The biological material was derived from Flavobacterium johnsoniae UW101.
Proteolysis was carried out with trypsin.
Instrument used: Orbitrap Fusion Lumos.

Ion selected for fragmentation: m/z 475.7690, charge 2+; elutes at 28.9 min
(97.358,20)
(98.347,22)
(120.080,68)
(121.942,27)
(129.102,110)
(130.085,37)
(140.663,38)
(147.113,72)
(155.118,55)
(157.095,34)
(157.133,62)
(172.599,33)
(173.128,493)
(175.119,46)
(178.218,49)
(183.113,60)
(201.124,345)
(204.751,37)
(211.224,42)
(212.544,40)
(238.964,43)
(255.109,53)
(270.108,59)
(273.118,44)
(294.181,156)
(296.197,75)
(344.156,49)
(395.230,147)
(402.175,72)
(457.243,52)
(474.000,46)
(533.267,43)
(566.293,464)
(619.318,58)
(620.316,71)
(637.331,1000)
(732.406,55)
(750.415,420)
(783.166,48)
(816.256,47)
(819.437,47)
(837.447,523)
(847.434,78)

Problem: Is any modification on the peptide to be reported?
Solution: No, none to report.

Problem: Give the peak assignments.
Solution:
  147.11 y1 +K
  294.18 y2 +F
  395.23 y3 +T
  566.29 y5 +GN
  637.33 y6 +A
  750.42 y7 +I
  837.45 y8 +S
  201.12 b2 +LS
  129.10 y1-H2O
  130.09 y1-NH3
  619.32 y6-H2O
  732.41 y7-H2O
  819.44 y8-H2O
  183.11 b2-H2O
  296.20 b3-H2O
  173.13 a2
  255.11 int(GNT-H2O)
  273.12 int(GNT)
  344.16 int(AGNT)
  120.08 imm. F

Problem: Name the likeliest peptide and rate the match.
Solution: LSIAGNTFK
Posterior probability: 99%

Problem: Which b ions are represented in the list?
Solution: b2.

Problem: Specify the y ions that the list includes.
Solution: y1, y2, y3, y5, y6, y7 and y8.